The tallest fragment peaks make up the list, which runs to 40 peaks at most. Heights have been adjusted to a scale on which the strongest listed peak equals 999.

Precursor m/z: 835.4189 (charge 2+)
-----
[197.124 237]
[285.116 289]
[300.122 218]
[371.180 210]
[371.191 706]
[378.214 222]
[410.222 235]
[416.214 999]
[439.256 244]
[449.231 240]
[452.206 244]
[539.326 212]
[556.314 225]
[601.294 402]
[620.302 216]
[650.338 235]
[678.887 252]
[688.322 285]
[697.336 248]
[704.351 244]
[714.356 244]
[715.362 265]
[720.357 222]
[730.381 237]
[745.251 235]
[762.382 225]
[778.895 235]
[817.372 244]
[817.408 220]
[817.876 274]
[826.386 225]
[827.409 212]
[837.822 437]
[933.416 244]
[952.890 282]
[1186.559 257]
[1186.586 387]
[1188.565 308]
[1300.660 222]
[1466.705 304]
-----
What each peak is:
416.214  y_4
601.294  y_6 +AN
1186.559  y_11
650.338  y_12^2+ +I
714.356  y_13^2+ +Q
778.895  y_14^2+ +E
371.191  b_3 +LEQ
1466.705  b_13
762.382  b_14^2+ +G
Best match: LEQIAEEQKANPDGK, probability 99%
Modified residues: none
Chemical formula: C70H116N20O27
Calculated mass: 1668.8319 Da
Mass error: -5.2 ppm
Share of listed intensity explained: 32%
Backbone bonds with an ion: 8 of 14
Protein's organism: Mus musculus
Stretches of unproven order: A5-K9, A10-N11, P12-D13

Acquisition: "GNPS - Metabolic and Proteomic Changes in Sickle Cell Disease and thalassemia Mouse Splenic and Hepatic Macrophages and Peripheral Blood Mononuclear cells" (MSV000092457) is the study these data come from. Sample organism: Mus musculus. Proteins were subjected to digestion with trypsin. Spectrometer: timsTOF Pro 2.